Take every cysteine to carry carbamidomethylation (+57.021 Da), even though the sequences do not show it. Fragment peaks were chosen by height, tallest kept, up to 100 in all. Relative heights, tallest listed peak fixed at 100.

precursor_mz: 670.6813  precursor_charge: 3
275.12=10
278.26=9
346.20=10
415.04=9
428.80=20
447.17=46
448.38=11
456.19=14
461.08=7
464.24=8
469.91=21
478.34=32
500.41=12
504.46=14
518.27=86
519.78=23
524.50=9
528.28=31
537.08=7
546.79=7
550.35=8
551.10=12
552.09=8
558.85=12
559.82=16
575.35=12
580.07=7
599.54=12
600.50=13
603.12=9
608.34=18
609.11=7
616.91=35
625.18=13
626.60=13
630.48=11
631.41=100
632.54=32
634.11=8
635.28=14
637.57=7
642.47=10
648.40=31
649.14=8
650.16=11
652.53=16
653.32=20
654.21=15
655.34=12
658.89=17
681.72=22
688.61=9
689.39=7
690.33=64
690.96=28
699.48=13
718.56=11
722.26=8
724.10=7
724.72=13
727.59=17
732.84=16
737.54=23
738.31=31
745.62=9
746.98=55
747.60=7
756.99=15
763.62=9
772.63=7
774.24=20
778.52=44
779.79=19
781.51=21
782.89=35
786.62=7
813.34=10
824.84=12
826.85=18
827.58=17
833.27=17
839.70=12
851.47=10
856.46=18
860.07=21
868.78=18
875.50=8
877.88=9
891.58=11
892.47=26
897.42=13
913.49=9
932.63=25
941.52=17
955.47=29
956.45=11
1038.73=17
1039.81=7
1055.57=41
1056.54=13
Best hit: none found
Measured neutral mass: 2009.022 Da

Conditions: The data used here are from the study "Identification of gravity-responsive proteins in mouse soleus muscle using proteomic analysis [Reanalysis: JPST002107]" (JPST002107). The sample material stems from Mus musculus. Sample details: strain: C57BL/6J; material: soleus muscle; treatment: hypergravity. Enzymatic digestion was performed using trypsin. MS instrument: LTQ Orbitrap Elite. Fragment masses are of low resolution, good to about 0.5 m/z.